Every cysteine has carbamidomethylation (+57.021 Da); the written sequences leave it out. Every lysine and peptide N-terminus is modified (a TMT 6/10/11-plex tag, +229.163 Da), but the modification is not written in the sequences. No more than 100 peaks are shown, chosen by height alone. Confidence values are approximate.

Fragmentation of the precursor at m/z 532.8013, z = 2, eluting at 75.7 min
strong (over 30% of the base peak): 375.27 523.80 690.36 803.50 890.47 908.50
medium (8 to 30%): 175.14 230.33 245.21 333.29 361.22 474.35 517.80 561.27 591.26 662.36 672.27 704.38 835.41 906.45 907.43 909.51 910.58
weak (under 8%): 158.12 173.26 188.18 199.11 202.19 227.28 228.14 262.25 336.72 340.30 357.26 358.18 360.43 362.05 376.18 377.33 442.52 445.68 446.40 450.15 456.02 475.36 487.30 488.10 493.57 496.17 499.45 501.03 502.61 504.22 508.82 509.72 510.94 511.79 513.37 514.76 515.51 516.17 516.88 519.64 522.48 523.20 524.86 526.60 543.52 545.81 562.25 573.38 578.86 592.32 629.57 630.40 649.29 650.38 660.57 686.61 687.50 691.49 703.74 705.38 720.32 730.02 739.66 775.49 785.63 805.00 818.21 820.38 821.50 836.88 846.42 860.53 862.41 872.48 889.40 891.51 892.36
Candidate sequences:
  MLSEISR - very high, 99%
PTMs: only the fixed ones
Chemical formula: C42[13C]4H82N11[15N]O14S
Theoretical neutral mass: 1063.5899 Da
Share of listed intensity explained: 63%
Cleavages seen: 6 of 6
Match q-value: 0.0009
Explained peaks:
b4 690.36
precursor-H2O 2+ 523.80
y3 375.27
b5 803.50
b6 890.47
y6 704.38
b1 361.22
y1 175.14
b2 474.35
y5 591.26
y2-NH3 245.21
a1 333.29
b4-H2O 672.27
b3 561.27
a4 662.36
y1-NH3 158.12
b6-H2O 872.48
b4 isotope 691.49
y3-NH3 358.18
y3 isotope 376.18
a5 775.49
y4 504.22
a2 446.40
y3-H2O 357.26
y6 isotope 705.38
y2 262.25
b6 isotope 891.51
y5 isotope 592.32
b2 isotope 475.36
b3 isotope 562.25
b1 isotope 362.05

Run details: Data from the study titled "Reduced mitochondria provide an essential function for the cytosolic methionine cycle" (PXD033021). Taxon: Paratrimastix pyriformis. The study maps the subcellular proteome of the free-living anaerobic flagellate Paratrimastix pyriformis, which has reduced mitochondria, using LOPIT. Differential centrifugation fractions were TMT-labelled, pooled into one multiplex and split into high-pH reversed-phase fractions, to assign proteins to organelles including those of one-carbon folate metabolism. Sample details: material: cells; tmt channels: differential centrifugation subcellular fractions (LOPIT). Proteolytic enzyme: trypsin. MS2 spectra: CID, acquired on Orbitrap Fusion. Fragment tolerance: 0.5 m/z.